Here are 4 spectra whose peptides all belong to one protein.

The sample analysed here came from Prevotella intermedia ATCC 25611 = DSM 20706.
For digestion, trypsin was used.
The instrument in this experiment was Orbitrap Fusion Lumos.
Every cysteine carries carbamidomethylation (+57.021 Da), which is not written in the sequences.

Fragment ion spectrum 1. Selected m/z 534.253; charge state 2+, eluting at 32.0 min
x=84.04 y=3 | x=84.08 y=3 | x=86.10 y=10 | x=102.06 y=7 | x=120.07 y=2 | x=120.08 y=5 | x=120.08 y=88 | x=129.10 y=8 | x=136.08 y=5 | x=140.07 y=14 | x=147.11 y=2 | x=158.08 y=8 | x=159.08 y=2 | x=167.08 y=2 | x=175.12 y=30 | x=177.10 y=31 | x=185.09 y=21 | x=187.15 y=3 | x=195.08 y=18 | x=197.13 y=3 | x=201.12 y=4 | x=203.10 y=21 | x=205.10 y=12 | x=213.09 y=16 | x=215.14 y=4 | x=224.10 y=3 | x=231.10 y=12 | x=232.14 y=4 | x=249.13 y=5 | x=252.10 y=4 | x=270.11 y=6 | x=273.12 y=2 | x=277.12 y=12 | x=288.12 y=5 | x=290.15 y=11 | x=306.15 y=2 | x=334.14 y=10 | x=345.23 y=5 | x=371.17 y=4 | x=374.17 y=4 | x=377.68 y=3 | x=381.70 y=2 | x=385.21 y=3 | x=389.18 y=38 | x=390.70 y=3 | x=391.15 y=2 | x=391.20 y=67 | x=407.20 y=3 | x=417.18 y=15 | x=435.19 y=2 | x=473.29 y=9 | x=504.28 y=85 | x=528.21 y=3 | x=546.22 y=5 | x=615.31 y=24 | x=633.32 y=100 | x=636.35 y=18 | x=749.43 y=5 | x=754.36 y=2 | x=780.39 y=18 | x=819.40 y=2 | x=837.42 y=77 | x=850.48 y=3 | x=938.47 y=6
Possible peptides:
- ETGFEITDR [99%]
Ions assigned: 84.04 (imm(E-H2O)), 86.10 (imm(L/I)), 102.06 (a1), 120.08 (imm(F)), 159.08 (int TG), 175.12 (y1), 177.10 (int GF-CO), 187.15 (int IT-CO), 197.13 (int IT-H2O), 203.10 (a2), 205.10 (int GF), 213.09 (b2-H2O), 215.14 (int IT), 231.10 (b2), 249.13 (int FE-CO), 270.11 (b3-H2O), 273.12 (y2-NH3), 277.12 (int FE), 288.12 (b3), 290.15 (y2), 306.15 (int TGF), 334.14 (int GFE), 374.17 (y3-NH3), 381.70 (y6-H2O++), 390.70 (y6++), 391.20 (y3), 407.20 (a4), 417.18 (b4-H2O), 435.19 (b4), 504.28 (y4), 546.22 (b5-H2O), 615.31 (y5-H2O), 633.32 (y5), 780.39 (y6), 819.40 (y7-H2O), 837.42 (y7), 938.47 (y8)
Apparently also in the isolation window: ESTLYQIGR (2+, m/z 533.78): 232.14 (y2), 345.23 (y3), 473.29 (y4), 636.35 (y5), 749.43 (y6), 850.48 (y7)

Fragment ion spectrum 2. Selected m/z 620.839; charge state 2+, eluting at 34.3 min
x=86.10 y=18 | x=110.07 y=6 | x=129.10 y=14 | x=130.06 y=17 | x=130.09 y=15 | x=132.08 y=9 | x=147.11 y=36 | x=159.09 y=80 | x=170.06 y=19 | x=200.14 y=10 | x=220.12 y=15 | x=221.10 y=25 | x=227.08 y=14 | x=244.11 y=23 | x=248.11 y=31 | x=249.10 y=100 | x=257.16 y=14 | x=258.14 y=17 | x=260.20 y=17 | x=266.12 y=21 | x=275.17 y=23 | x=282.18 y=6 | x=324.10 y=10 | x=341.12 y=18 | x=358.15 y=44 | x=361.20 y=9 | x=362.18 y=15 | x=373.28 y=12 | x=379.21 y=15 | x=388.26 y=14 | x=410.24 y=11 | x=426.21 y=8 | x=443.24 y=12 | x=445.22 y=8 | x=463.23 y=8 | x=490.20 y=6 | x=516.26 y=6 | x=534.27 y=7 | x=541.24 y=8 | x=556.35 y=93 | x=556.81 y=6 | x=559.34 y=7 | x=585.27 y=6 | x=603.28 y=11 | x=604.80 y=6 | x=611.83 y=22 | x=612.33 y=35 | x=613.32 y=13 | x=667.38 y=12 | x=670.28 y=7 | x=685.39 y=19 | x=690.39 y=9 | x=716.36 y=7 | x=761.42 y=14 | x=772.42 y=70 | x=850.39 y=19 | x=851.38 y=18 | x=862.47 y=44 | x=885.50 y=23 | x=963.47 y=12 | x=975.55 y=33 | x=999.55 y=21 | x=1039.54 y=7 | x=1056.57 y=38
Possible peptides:
- QHITAMADLIK [99%]
Ions assigned: 86.10 (imm(L/I)), 110.07 (imm(H)), 129.10 (y1-H2O), 130.09 (y1-NH3), 147.11 (y1), 248.11 (b2-H2O), 249.10 (b2-NH3), 260.20 (y2), 266.12 (b2), 361.20 (b3-H2O), 362.18 (b3-NH3), 373.28 (y3), 379.21 (b3), 463.23 (b4-NH3), 534.27 (b5-NH3), 556.81 (y10++), 559.34 (y5), 611.83 (p-H2O++), 690.39 (y6), 761.42 (y7), 850.39 (b8-H2O), 851.38 (b8-NH3), 862.47 (y8), 963.47 (b9-H2O), 975.55 (y9)
Apparently also in the isolation window: WGNLSEPAIQK (2+, m/z 621.83): 244.11 (b2), 275.17 (y2), 358.15 (b3), 388.26 (y3), 556.35 (y5), 685.39 (y6), 772.42 (y7), 885.50 (y8), 999.55 (y9), 1056.57 (y10)

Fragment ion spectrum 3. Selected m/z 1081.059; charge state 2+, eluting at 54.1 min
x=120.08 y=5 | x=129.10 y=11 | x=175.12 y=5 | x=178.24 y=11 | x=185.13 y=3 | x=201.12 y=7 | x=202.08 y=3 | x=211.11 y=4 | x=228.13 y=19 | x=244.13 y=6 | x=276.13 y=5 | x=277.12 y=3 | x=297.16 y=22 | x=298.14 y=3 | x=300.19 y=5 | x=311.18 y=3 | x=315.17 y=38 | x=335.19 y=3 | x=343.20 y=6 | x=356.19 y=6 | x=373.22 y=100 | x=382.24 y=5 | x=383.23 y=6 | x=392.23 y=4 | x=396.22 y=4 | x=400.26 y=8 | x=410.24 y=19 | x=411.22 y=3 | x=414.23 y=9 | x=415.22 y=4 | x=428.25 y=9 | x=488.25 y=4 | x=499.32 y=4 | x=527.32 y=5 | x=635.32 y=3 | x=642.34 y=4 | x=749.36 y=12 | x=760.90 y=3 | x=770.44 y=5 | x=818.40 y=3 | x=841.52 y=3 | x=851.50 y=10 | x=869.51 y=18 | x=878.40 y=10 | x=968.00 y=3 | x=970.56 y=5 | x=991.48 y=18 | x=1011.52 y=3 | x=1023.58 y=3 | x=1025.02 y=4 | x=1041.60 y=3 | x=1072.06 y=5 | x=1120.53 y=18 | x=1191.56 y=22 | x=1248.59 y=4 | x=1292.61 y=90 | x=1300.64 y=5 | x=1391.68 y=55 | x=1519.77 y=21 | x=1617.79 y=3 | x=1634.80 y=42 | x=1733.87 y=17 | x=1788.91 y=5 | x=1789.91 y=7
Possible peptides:
- LNSLVDKVTAELENFDPTR [99%]
Ions assigned: 120.08 (imm(F)), 175.12 (y1), 201.12 (int SL), 202.08 (int NS), 211.11 (b2-NH3), 228.13 (b2), 244.13 (int DK), 297.16 (b3-H2O), 298.14 (b3-NH3), 300.19 (int SLV), 315.17 (b3), 343.20 (int VDK), 356.19 (y3-NH3), 373.22 (y3), 400.26 (a4), 410.24 (b4-H2O), 411.22 (b4-NH3), 414.23 (int NSLV), 415.22 (int SLVD), 428.25 (b4), 488.25 (y4), 499.32 (a5), 527.32 (b5), 635.32 (y5), 642.34 (b6), 749.36 (y6), 770.44 (b7), 841.52 (a8), 851.50 (b8-H2O), 869.51 (b8), 878.40 (y7), 970.56 (b9), 991.48 (y8), 1023.58 (b10-H2O), 1041.60 (b10), 1072.06 (p-H2O++), 1120.53 (y9), 1191.56 (y10), 1292.61 (y11), 1391.68 (y12), 1519.77 (y13), 1617.79 (y14-NH3), 1634.80 (y14), 1733.87 (y15), 1788.91 (b16), 1789.91 (b16 13C)

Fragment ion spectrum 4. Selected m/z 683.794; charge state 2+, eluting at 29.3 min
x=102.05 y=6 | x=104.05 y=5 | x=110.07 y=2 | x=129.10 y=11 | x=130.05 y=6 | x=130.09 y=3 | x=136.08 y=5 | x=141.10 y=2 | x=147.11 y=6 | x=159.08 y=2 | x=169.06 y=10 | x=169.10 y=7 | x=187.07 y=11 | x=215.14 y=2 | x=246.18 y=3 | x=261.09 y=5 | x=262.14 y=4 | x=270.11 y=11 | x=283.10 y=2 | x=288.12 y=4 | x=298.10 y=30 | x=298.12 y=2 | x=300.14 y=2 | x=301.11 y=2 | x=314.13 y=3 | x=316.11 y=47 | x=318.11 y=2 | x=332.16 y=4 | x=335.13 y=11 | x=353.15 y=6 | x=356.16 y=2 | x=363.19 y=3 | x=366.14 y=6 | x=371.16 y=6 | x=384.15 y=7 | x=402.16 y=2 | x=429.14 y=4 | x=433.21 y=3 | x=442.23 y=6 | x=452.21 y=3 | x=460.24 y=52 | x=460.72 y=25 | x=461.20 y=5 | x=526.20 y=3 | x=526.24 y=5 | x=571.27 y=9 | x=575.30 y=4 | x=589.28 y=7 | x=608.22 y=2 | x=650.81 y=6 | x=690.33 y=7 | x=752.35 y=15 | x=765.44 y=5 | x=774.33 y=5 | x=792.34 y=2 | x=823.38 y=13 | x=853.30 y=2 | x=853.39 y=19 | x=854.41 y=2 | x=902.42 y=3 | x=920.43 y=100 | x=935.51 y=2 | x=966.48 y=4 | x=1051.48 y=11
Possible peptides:
- EGEMPAYEPTDK [99%]
Ions assigned: 102.05 (a1), 104.05 (imm(M)), 129.10 (y1-H2O), 130.09 (y1-NH3), 136.08 (imm(Y)), 141.10 (int PA-CO), 147.11 (y1), 159.08 (a2), 169.06 (b2-H2O), 169.10 (int PA), 187.07 (b2), 261.09 (int EM), 262.14 (y2), 288.12 (a3), 298.10 (b3-H2O), 300.14 (int MPA), 314.13 (int PTD), 316.11 (b3), 318.11 (int GEM), 332.16 (int PAY), 363.19 (y3), 429.14 (b4-H2O), 442.23 (y4-H2O), 460.24 (y4), 460.72 (y8++), 461.20 (int PAYE), 526.20 (b5-H2O), 526.24 (y9++), 571.27 (y5-H2O), 589.28 (y5), 752.35 (y6), 823.38 (y7), 902.42 (y8-H2O), 920.43 (y8), 1051.48 (y9)
Apparently also in the isolation window: EGNTIYDAEEVK (2+, m/z 684.32): 246.18 (y2), 301.11 (b3), 402.16 (b4), 575.30 (y5), 690.33 (y6), 853.39 (y7), 966.48 (y8)

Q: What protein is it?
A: Isoleucine--tRNA ligase (ileS, A0AAD1BKA8).

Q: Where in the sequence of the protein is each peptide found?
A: EGEMPAYEPTDK (304-315), LNSLVDKVTAELENFDPTR (874-892), QHITAMADLIK (1026-1036), ETGFEITDR (1161-1169).

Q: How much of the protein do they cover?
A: That is 51 of 1255 residues, so 4%.